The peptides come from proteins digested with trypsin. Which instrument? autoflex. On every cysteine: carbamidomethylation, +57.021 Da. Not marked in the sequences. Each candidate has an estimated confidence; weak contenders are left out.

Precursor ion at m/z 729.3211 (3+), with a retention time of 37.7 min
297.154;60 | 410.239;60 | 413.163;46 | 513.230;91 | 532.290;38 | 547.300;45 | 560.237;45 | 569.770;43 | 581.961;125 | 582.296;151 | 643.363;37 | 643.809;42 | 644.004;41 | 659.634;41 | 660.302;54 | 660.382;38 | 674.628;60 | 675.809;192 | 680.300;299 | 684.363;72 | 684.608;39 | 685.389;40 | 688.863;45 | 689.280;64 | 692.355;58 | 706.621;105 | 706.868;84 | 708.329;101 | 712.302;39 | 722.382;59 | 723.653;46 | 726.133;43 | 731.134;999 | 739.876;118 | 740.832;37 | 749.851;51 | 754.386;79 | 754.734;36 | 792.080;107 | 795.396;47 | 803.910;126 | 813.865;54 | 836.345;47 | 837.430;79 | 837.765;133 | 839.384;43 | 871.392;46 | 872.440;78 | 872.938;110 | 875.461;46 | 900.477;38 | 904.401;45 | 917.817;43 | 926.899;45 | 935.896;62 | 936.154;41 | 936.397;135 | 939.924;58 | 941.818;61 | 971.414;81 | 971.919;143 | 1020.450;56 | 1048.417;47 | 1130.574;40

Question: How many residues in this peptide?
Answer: Its length is 19 residues.

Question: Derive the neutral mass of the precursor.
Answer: M = (m/z − 1.00728) × 3 = 2184.941 Da.

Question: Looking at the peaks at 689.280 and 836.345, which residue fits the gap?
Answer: The difference is 147.065, which corresponds to phenylalanine (F), residue mass 147.068.

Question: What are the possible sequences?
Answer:
- FPAEDEFPDLSAHNNHM[Oxidation]AK (99%)

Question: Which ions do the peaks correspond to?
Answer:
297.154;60 [none] | 410.239;60 [none] | 413.163;46 [none] | 513.230;91 [y9²⁺] | 532.290;38 [none] | 547.300;45 [none] | 560.237;45 [b5] | 569.770;43 [y10²⁺] | 581.961;125 [none] | 582.296;151 [none] | 643.363;37 [none] | 643.809;42 [y12-CH4SO²⁺] | 644.004;41 [none] | 659.634;41 [none] | 660.302;54 [none] | 660.382;38 [none] | 674.628;60 [none] | 675.809;192 [y12²⁺] | 680.300;299 [y18³⁺] | 684.363;72 [none] | 684.608;39 [none] | 685.389;40 [none] | 688.863;45 [none] | 689.280;64 [b6] | 692.355;58 [none] | 706.621;105 [none] | 706.868;84 [none] | 708.329;101 [none] | 712.302;39 [none] | 722.382;59 [none] | 723.653;46 [p-NH3³⁺] | 726.133;43 [none] | 731.134;999 [none] | 739.876;118 [none] | 740.832;37 [y13-NH3²⁺] | 749.851;51 [none] | 754.386;79 [none] | 754.734;36 [none] | 792.080;107 [none] | 795.396;47 [none] | 803.910;126 [none] | 813.865;54 [y14²⁺] | 836.345;47 [b7] | 837.430;79 [none] | 837.765;133 [none] | 839.384;43 [y15-CH4SO²⁺] | 871.392;46 [y15²⁺] | 872.440;78 [none] | 872.938;110 [none] | 875.461;46 [none] | 900.477;38 [none] | 904.401;45 [none] | 917.817;43 [none] | 926.899;45 [y16-H2O²⁺] | 935.896;62 [y16²⁺] | 936.154;41 [none] | 936.397;135 [y16²⁺ iso1] | 939.924;58 [none] | 941.818;61 [none] | 971.414;81 [y17²⁺] | 971.919;143 [y17²⁺ iso1] | 1020.450;56 [none] | 1048.417;47 [b9] | 1130.574;40 [none]